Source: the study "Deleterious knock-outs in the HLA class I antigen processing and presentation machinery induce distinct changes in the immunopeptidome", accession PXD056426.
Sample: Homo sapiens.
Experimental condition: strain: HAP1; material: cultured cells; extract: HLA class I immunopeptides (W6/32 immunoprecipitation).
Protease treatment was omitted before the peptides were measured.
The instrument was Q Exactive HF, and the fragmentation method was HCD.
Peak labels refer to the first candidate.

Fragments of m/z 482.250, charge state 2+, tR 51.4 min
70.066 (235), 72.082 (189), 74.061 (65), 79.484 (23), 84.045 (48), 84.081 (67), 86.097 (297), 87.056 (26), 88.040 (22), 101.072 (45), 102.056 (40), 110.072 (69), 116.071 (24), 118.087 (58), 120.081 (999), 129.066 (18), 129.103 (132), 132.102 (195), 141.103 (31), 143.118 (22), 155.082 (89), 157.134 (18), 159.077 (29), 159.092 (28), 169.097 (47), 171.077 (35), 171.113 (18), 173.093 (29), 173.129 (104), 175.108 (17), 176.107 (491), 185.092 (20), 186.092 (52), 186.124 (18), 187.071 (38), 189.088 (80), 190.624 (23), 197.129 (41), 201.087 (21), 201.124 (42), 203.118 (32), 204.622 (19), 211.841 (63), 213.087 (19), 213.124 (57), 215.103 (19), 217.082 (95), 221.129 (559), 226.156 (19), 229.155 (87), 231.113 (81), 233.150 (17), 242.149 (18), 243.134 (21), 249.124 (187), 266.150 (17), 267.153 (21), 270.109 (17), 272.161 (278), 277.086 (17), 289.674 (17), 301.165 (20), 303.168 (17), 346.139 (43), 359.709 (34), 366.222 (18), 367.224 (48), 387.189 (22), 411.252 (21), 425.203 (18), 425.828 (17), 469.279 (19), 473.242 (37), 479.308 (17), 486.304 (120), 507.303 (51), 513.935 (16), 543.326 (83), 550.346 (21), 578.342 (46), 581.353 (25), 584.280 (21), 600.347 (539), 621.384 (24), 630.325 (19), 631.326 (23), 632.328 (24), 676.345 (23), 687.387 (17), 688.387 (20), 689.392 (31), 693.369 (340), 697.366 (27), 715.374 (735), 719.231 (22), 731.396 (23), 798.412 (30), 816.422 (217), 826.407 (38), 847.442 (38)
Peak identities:
120.081 → imm. F
715.374 → y7
221.129 → a2
600.347 → y6
86.097 → imm. L/I
70.066 → imm. P
816.422 → y8
132.102 → y1
249.124 → b2
486.304 → y4
217.082 → internal-TD
155.082 → internal-GP
543.326 → y5
231.113 → b2-H2O
189.088 → internal-TD-CO
74.061 → imm. T
346.139 → b3-H2O
473.242 → p-H2O^2
798.412 → y8-H2O
697.366 → y7-H2O
88.040 → imm. D
469.279 → y4-NH3
233.150 → y2
Match: FTDGGPRTL [0.99]
Matched intensity: 57% | Bonds covered: 7 of 8 | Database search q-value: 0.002 | Neutral mass: 962.485 Da